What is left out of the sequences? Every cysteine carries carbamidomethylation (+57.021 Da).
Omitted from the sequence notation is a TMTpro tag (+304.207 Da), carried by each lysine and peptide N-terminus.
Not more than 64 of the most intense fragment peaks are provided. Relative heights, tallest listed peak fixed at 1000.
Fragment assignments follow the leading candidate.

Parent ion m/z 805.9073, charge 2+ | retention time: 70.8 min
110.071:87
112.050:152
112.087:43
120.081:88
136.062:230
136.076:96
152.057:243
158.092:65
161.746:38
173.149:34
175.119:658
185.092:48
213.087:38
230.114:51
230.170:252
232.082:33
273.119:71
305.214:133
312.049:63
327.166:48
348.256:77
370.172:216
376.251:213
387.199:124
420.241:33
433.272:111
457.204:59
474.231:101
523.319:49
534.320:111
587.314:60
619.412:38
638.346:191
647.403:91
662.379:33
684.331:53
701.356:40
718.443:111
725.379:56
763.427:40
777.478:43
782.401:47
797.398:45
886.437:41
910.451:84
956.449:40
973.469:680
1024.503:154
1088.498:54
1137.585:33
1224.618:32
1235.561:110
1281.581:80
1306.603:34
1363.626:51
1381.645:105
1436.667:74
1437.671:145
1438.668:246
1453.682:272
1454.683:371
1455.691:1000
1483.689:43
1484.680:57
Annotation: y1 at 175.119 | y3 at 387.199 | y4 at 474.231 | y5 at 587.314 | y6 at 701.356 | y8 at 886.437 | y9 at 973.469 | y10 at 1088.498 | y11 at 1235.561 | b1 at 376.251 | b2 at 523.319 | b3 at 638.346 | b4 at 725.379 | b5 at 782.401 | b6 at 910.451 | b7 at 1024.503 | b8 at 1137.585 | b9 at 1224.618 | y1-17 at 158.092 | y2-17 at 273.119 | y3-17 at 370.172 | y4-17 at 457.204 | y6-17 at 684.331 | y9-17 at 956.449 | a1 at 348.256 | parent-17^2 at 797.398 | int(SP) at 185.092 | int(PD) at 213.087 | immonium R-17 at 112.087 | immonium F at 120.081 | cleaved tag at 305.214
Assignment: AFDSGQNLSPDR, probability 0.99
Theoretical neutral mass: 1609.8021 Da | Matched intensity: 46% | Protein: Eukaryotic elongation factor 2 kinase (EEF2K, O00418) | Protein positions: 619-630 | Species: Homo sapiens | Residues whose order the peaks leave open: P10-D11

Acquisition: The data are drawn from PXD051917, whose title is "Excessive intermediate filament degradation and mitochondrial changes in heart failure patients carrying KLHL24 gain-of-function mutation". The sample under study is from Homo sapiens. Proteolysis: trypsin. Mass spectrometer Orbitrap Exploris 480, fragmentation HCD.